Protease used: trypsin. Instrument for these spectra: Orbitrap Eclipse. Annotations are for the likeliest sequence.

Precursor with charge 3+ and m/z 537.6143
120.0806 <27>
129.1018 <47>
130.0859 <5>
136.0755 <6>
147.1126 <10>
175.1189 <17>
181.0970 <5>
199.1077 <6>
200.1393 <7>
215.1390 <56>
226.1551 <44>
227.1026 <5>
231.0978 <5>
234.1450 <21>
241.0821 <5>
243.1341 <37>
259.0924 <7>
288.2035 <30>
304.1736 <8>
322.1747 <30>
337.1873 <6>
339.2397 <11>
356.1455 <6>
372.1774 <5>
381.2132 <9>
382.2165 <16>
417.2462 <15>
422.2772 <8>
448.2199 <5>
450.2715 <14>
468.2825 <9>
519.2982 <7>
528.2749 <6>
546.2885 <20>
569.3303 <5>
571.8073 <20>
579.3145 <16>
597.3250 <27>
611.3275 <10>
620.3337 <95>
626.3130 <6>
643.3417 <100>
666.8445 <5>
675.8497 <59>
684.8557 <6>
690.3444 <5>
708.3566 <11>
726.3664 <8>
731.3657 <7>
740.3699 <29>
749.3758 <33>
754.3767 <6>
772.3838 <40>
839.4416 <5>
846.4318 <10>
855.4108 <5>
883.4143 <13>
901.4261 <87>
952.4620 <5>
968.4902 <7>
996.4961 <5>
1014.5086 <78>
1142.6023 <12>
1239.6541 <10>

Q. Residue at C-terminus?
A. Arginine, symbol R.

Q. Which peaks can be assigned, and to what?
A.
y1 +R	175.1189
y2 +I	288.2035
y3 +E	417.2462
y4 +E	546.2885
y5 +P	643.3417
y5^2	322.1747
y6 +E	772.3838
y7 +E	901.4261
y8 +I	1014.5086
y9 +K	1142.6023
y9^2	571.8073
y10 +P	1239.6541
y10^2	620.3337
y11^2 +E	684.8557
y12^2 +E	749.3758
b2 +IE	243.1341
b3 +E	372.1774
b5 +PK	597.3250
b8 +IEE	968.4902
y4-H2O	528.2749
y5-NH3	626.3130
y6-H2O	754.3767
y7-H2O	883.4143
y8-H2O	996.4961
y10-H2O^2	611.3275
y11-H2O^2	675.8497
y12-H2O^2	740.3699
b5-H2O	579.3145
a2	215.1390
a5	569.3303
int(EP-CO)	199.1077
int(PK)	226.1551
int(EP)	227.1026
int(EE-CO)	231.0978
int(EE-H2O)	241.0821
int(EE)	259.0924
int(PKI)	339.2397
int(EEP)	356.1455
int(EPKI)	468.2825

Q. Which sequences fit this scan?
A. IEEPKIEEPEEIR 0.99

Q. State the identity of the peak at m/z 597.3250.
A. m/z 597.3250 = b5; the first 5 residues (IEEPK), charge 1+.

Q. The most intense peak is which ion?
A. At m/z 643.3417 the ion is y5, which denotes the last 5 residues (PEEIR), charge 1+.

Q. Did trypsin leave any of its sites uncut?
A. 1 in total, after K5.

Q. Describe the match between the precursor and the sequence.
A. We calculate m/z 537.6139, so the error is +0.7 ppm.